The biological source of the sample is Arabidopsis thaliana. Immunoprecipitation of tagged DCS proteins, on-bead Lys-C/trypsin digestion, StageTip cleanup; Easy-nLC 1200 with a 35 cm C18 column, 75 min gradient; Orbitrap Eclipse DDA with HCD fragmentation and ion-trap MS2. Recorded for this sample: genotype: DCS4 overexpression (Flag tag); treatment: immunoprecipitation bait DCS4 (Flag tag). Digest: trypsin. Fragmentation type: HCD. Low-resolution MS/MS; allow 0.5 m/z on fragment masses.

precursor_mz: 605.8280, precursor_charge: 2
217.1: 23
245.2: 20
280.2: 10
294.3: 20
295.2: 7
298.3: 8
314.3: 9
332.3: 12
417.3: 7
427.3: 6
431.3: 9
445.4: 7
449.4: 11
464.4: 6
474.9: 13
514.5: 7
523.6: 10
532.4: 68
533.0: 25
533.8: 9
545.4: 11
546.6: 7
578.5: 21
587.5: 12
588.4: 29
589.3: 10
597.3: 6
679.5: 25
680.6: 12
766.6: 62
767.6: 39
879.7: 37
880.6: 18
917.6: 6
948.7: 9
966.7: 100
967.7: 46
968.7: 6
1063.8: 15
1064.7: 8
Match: FPSLSTGGGIFK [very strong]
Modifications: none; Formula: C57H87N13O16; Explained intensity: 80%; Bonds covered: 9 of 11
Fragment matches: [(217.1, "a2"), (245.2, "b2"), (294.3, "y2"), (314.3, "b3-H2O"), (332.3, "b3"), (417.3, "a4"), (427.3, "b4-H2O"), (431.3, "y9-H2O^2"), (445.4, "b4"), (464.4, "y4"), (474.9, "y10-H2O^2"), (514.5, "b5-H2O"), (523.6, "y11-H2O^2"), (532.4, "b5"), (578.5, "y6"), (679.5, "y7"), (680.6, "y7 M+1"), (766.6, "y8"), (767.6, "y8 M+1"), (879.7, "y9"), (880.6, "y9 M+1"), (917.6, "b10"), (948.7, "y10-H2O"), (966.7, "y10"), (967.7, "y10 M+1"), (1063.8, "y11"), (1064.7, "b11")]